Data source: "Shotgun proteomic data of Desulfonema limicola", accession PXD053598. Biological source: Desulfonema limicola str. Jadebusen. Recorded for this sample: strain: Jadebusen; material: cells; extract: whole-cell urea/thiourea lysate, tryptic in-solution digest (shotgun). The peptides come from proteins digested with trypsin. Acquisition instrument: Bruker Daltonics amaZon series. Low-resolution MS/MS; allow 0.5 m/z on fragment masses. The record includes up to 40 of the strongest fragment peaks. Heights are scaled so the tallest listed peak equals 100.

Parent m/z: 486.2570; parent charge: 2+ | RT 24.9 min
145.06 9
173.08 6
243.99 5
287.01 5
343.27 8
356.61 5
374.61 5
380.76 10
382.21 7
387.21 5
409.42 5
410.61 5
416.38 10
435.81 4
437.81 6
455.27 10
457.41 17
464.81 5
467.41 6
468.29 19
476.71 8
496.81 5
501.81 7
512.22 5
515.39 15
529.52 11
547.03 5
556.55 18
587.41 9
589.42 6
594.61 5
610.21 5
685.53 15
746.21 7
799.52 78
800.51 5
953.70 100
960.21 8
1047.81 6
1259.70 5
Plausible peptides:
1) TANEVNPVK, confident, 99%
Mods: none; Elemental formula: C41H70N12O15; Theoretical neutral mass: 970.5084 Da; Mass error: -9.2 ppm; Cleavages seen: 6 of 8; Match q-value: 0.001; Organism: Desulfonema limicola; Order taken from the database: P7-K9
Matched peaks:
799.52,y7
556.55,y5
457.41,y4
685.53,y6
515.39,b5
416.38,b4
145.06,a2
343.27,y3
173.08,b2
800.51,y7 13C
435.81,y8++